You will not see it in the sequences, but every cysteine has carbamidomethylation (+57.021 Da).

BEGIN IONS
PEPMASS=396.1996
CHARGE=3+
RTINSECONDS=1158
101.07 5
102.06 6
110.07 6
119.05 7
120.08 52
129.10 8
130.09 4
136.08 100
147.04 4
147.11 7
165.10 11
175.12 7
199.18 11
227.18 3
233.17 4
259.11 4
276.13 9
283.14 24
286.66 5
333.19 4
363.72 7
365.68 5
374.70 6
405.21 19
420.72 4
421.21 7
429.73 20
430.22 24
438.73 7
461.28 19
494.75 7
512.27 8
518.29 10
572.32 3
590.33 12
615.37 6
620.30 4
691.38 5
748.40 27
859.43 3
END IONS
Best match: YFQGTEGTRK
Posterior probability: 99%
Alternative assignments: n/a
Formula: C52H79N15O17 | Calculated monoisotopic mass: 1185.5778 Da | Precursor error: -0.7 ppm | Bonds covered: 7 of 9 | From protein: Repetin (RPTN, Q6XPR3) | Residues: 597-606
Explained peaks:
147.11  y1
461.28  y4
590.33  y5
691.38  y6
748.40  y7
374.70  y7(2+)
438.73  y8(2+)
512.27  y9(2+)
129.10  y1-H2O
130.09  y1-NH3
572.32  y5-H2O
286.66  y5-H2O(2+)
859.43  y8-NH3
429.73  y8-H2O(2+)
430.22  y8-NH3(2+)
283.14  a2
276.13  internal-FQ
101.07  imm(Q)
102.06  imm(E)
120.08  imm(F)
136.08  imm(Y)

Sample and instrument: Material from Homo sapiens was analysed. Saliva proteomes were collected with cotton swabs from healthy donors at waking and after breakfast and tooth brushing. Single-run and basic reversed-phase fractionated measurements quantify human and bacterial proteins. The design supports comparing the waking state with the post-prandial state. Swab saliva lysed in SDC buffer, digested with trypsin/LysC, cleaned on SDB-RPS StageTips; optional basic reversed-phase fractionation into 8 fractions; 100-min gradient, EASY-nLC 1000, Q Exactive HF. Sample conditions: material: saliva; clinical group: healthy; fraction: 5. Enzyme used for proteolysis: trypsin. Tandem mass spectra were obtained by HCD.